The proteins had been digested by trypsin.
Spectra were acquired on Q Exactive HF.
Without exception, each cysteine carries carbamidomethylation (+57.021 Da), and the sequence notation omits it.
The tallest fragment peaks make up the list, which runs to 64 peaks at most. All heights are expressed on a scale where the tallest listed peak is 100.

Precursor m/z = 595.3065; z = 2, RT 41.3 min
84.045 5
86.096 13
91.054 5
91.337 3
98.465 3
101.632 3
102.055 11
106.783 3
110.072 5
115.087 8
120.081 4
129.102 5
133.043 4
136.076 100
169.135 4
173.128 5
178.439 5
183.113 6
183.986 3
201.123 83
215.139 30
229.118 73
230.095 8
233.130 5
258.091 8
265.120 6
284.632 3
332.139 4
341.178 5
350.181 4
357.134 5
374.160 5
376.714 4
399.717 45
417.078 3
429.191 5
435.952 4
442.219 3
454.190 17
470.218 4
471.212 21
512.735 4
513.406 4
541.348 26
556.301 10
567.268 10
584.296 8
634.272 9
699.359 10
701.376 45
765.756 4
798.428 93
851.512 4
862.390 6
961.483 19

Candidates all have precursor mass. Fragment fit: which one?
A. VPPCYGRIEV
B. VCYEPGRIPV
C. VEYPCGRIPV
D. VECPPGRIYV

Candidate C, VEYPCGRIPV. Totals of matched b and y ions: 0 for A, 3 for B, 8 for C and 2 for D.

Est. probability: 99%
Annotation: [(215.139, "y2"), (541.348, "y5"), (701.376, "y6"), (798.428, "y7"), (399.717, "y7^2"), (961.483, "y8"), (229.118, "b2"), (862.390, "b7"), (201.123, "a2"), (230.095, "internal PC-CO"), (258.091, "internal PC"), (374.160, "internal CGR"), (471.212, "internal PCGR"), (584.296, "internal PCGRI"), (84.045, "Imm-E-H2O"), (86.096, "Imm-L/I"), (102.055, "Imm-E"), (133.043, "Imm-C(cam)"), (136.076, "Imm-Y")]